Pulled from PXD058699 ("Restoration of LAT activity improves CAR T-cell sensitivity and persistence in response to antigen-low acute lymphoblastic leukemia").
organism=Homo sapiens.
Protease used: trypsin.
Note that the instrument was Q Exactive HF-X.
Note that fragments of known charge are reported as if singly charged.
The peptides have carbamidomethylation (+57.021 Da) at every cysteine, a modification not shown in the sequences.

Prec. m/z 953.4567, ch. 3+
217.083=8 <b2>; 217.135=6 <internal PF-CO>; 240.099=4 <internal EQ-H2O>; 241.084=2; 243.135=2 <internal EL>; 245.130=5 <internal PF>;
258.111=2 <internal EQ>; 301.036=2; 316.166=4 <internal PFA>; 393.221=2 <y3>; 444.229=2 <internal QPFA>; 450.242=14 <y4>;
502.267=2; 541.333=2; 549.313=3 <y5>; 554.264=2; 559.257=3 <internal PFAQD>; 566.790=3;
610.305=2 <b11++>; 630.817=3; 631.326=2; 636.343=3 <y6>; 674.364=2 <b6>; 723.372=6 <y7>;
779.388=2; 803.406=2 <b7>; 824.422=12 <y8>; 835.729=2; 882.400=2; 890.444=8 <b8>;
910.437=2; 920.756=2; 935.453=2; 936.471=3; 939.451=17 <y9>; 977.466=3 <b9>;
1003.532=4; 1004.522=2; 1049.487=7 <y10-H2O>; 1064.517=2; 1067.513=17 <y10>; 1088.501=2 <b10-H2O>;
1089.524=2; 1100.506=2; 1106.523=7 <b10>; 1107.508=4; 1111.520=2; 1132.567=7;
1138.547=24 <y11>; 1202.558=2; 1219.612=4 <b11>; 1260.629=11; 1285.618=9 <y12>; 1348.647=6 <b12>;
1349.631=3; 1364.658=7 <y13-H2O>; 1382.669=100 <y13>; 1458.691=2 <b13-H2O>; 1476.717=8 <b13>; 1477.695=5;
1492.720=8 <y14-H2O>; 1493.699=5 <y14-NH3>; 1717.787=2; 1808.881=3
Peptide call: SEPVK[+4.0251]EESSELEQPFAQDTSSVGPDR[+6.0201], 99%
Chemical formula: C113[13C]6H182[2H]4N32O49 | Calculated monoisotopic mass: 2857.3499 Da | Error: -0.6 ppm | Share of listed intensity explained: 80% | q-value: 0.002